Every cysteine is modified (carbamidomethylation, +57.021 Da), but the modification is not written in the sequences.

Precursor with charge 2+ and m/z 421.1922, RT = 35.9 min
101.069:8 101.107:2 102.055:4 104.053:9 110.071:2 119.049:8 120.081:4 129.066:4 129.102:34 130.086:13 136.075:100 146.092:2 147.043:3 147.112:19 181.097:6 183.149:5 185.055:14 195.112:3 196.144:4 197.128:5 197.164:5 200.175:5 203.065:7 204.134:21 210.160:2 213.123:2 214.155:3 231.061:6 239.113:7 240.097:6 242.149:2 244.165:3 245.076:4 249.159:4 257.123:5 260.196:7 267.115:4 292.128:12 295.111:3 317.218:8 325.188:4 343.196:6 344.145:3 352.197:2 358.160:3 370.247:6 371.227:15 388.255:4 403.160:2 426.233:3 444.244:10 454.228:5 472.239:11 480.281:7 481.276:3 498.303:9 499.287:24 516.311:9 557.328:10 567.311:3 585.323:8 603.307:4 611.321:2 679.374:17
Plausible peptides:
1. DDMYIGK - firm, 99%
Bonds covered: 5 of 6
Precursor neutral mass: 840.370 Da
What each peak is:
101.107,immonium K
104.053,immonium M
129.102,y1-H2O
130.086,y1-NH3
136.075,immonium Y
147.112,y1
203.065,a2
204.134,y2
231.061,b2
317.218,y3
480.281,y4
611.321,y5
Probable second peptide in the scan: KVDEIYQQIK/3 at m/z 421.90, with y2 260.196, b3 343.196, y3 388.255, b4 472.239, y4 516.311, b5 585.323, y5 679.374

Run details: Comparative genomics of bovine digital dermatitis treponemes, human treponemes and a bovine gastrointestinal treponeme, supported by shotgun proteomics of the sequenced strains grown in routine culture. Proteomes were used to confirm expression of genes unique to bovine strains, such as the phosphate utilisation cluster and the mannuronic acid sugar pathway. Proteolytic enzyme: trypsin. Acquisition instrument: Q Exactive.